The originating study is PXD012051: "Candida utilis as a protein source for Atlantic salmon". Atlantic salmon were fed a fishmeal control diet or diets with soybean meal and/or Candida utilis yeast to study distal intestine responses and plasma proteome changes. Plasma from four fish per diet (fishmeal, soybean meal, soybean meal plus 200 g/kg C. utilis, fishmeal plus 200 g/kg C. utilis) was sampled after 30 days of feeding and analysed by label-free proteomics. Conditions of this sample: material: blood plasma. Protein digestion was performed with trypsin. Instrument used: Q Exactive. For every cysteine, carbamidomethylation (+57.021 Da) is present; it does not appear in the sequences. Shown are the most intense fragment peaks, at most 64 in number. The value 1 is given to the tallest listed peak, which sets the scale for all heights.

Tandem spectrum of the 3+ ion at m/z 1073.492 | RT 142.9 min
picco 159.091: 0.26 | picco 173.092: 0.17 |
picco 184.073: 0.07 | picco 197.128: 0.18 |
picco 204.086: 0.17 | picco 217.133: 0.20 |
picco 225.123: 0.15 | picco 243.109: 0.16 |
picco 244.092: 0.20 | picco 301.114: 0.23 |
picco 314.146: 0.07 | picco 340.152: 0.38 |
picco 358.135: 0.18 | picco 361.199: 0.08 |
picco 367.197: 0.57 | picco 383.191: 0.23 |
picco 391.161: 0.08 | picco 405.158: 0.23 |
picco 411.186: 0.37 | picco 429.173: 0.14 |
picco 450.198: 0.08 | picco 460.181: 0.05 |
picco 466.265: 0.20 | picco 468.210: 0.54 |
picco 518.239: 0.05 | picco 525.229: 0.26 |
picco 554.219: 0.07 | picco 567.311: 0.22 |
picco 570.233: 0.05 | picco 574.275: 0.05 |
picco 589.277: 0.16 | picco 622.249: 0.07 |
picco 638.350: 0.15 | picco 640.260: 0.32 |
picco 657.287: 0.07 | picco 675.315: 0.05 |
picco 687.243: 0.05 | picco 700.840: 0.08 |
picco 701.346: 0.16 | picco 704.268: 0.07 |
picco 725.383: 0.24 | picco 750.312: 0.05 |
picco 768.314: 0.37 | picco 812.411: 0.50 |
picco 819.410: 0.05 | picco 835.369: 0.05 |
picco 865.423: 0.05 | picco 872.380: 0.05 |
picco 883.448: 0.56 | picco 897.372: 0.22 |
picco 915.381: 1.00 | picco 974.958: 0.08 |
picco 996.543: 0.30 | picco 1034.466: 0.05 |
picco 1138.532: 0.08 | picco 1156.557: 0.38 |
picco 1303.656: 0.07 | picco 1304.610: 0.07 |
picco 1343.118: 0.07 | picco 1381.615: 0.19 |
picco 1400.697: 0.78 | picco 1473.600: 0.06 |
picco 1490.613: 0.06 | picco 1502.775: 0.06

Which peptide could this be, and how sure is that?
(pyro)-QLDAGGDQFVVGANM(ox)NDSPFCLASSATVGYK
Estimated confidence: highly likely, 90%

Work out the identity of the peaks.
367.197 [y3+ +GYK]; 466.265 [y4+ +V]; 567.311 [y5+ +T]; 638.350 [y6+ +A]; 725.383 [y7+ +S]; 812.411 [y8+ +S]; 883.448 [y9+ +A]; 996.543 [y10+ +L]; 1156.557 [y11+ +C]; 1400.697 [y13+ +PF]; 700.840 [y13++]; 225.123 [b2+ +(pyro)-QL]; 340.152 [b3+ +D]; 411.186 [b4+ +A]; 468.210 [b5+ +G]; 525.229 [b6+ +G]; 640.260 [b7+ +D]; 768.314 [b8+ +Q]; 915.381 [b9+ +F]; 450.198 [b5-H2O+]; 622.249 [b7-H2O+]; 750.312 [b8-H2O+]; 897.372 [b9-H2O+]; 197.128 [a2+]; 383.191 [a4+]; 173.092 [internal AT]; 243.109 [internal GAN]; 244.092 [internal DQ]; 301.114 [internal GDQ]; 358.135 [internal GGDQ]; 391.161 [internal DQF]; 405.158 [internal PFC]; 518.239 [internal PFCL]; 589.277 [internal PFCLA]

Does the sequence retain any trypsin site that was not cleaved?
Zero missed sites.

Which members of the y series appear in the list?
y3, y4, y5, y6, y7, y8, y9, y10, y11 and y13.

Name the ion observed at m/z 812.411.
Identity of m/z 812.411: y8+ - the last 8 residues (SSATVGYK), charge 1+.